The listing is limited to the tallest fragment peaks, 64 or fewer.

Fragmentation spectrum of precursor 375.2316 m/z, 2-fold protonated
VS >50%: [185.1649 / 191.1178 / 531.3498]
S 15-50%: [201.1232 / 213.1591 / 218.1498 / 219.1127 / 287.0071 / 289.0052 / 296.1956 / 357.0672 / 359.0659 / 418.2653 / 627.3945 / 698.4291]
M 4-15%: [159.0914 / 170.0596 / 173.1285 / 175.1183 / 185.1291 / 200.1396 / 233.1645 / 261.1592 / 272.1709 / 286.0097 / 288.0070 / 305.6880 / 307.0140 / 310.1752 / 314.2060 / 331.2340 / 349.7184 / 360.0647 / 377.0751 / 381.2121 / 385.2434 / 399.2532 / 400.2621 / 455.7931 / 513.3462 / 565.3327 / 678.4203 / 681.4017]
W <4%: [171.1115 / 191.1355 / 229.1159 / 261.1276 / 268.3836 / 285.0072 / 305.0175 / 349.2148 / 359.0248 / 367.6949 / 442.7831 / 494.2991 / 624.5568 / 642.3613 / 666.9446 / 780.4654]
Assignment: AFLSIAK
Certainty: high
Modified residues: none | Chemical formula: C36H60N8O9 | Theoretical neutral mass: 748.4483 Da | Mass error: +0.4 ppm | Share of listed intensity explained: 42% | Cleavages seen: 5 of 6 | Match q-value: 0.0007 | Order not fixed by the main ion series: A6-K7
Peak assignments:
mz,ion
218.1498,y2
331.2340,y3
418.2653,y4
531.3498,y5
678.4203,y6
219.1127,b2
200.1396,y2-H2O
201.1232,y2-NH3
314.2060,y3-NH3
191.1178,a2
185.1291,int. IA
233.1645,int. FL-CO
261.1592,int. FL
385.2434,int. LSIA

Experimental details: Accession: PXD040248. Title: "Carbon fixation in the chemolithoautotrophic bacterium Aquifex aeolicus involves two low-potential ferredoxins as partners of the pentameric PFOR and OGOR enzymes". The sample derives from Aquifex aeolicus. Sample conditions: strain: VF5; material: cells; medium: SME mineral medium with H2/CO2 and thiosulfate; time: late exponential phase; extract: soluble fraction. Digested with trypsin. Acquired on Q Exactive with HCD.